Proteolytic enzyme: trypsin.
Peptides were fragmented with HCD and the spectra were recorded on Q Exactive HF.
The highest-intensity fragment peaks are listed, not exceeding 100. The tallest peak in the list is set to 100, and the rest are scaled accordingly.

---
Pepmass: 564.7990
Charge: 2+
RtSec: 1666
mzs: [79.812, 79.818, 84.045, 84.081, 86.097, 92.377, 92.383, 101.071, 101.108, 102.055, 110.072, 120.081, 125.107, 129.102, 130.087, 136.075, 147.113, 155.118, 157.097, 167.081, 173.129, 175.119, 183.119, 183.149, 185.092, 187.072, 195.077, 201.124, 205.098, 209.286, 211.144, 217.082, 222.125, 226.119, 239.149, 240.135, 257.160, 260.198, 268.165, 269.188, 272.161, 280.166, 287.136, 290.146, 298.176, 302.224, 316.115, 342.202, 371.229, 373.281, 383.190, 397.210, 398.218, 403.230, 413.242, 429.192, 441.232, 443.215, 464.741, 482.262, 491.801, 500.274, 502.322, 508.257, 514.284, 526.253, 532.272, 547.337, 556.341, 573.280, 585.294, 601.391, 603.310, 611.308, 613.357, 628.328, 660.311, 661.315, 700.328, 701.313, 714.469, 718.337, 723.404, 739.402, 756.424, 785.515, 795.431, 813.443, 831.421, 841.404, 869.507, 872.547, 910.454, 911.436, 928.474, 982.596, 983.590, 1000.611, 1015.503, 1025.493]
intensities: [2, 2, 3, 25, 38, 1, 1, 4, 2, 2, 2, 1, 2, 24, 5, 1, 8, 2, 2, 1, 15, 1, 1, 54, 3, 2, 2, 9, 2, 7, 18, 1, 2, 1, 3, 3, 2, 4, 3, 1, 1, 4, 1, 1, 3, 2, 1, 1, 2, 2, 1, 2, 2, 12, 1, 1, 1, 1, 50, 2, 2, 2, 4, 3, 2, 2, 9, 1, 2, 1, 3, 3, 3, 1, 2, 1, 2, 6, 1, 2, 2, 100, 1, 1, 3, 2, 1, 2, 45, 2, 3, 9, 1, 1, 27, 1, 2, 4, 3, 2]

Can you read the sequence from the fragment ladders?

The neutral mass of the precursor (m/z 564.7990, 2+) is 1127.583 Da.

y series, read from the C-terminus, starting from water plus a proton (19.018):
y2 290.146: +271.128 = a mass that would fit D + R
y3 403.230: +113.084 = L/I
y4 532.272: +129.042 = E
y5 661.315: +129.043 = E
y6 718.337: +57.022 = G
y7 831.421: +113.084 = L/I
y8 928.474: +97.053 = P
y9 1015.503: +87.029 = S
Delta mass, final y ion to intact peptide (MH+): 113.09 = L/I

The b series goes from the N-terminus, and its starting value is a proton (1.007):
b2 201.124: +200.117 = a mass that would fit L/I + S, or T + V
b3 298.176: +97.052 = P

Combined: LSPLGEEL<271.128>. These steps give only the mass of each gap. L stands for leucine or isoleucine, which have the same mass.

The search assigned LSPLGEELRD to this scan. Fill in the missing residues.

271.128: RD, 271.128 by calculation
Peptide mass: 1127.582 Da (calculated).

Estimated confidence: confident
Fragment annotation:
84.045  imm. E-H2O
86.097  imm. L/I
102.055  imm. E
157.097  SP-CO internal
167.081  SP-H2O internal
173.129  a2
183.149  PL-CO internal
185.092  SP internal
187.072  GE internal
201.124  b2
211.144  PL internal
268.165  PLG internal
280.166  b3-H2O
290.146  y2
298.176  b3
316.115  GEE internal
397.210  PLGE internal
403.230  y3
464.741  y8++
508.257  y9++
526.253  PLGEE internal
532.272  y4
661.315  y5
700.328  y6-H2O
701.313  y6-NH3
718.337  y6
831.421  y7
910.454  y8-H2O
928.474  y8
1015.503  y9